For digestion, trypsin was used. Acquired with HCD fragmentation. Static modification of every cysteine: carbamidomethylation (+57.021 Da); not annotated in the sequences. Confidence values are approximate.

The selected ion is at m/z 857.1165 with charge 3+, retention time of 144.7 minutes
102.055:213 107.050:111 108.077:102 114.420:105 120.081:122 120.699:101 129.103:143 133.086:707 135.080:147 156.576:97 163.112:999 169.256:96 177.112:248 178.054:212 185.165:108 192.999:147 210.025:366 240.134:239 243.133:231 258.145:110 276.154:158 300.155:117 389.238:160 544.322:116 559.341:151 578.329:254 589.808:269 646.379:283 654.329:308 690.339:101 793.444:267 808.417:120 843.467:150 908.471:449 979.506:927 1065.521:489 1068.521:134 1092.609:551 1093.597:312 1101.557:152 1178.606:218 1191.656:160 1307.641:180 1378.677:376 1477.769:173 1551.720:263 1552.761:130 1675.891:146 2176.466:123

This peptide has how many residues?
Its length is 23 residues.

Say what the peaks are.
* 276.154 = y_2
* 389.238 = y_3
* 559.341 = y_5
* 646.379 = y_6
* 793.444 = y_7
* 908.471 = y_8
* 979.506 = y_9
* 1092.609 = y_10
* 1191.656 = y_11
* 240.134 = b_2
* 578.329 = b_5
* 808.417 = b_7
* 1065.521 = b_9
* 1178.606 = b_10
* 589.808 = b_10^2
* 1307.641 = b_11
* 654.329 = b_11^2
* 1378.677 = b_12
* 1477.769 = b_13
* 129.103 = y_1-H2O
* 258.145 = y_2-H2O
* 243.133 = LE internal
* 300.155 = EAV internal
* 102.055 = imm(E)
* 120.081 = imm(F)

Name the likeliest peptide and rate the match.
(-17.03)-QKPQITEEQLEAVIADFSGLLEK
Match confidence: confident, 99%
Not ruled out: none

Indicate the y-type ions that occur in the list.
y2, y3, y5, y6, y7, y8, y9, y10 and y11.

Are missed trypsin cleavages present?
No missed cleavages.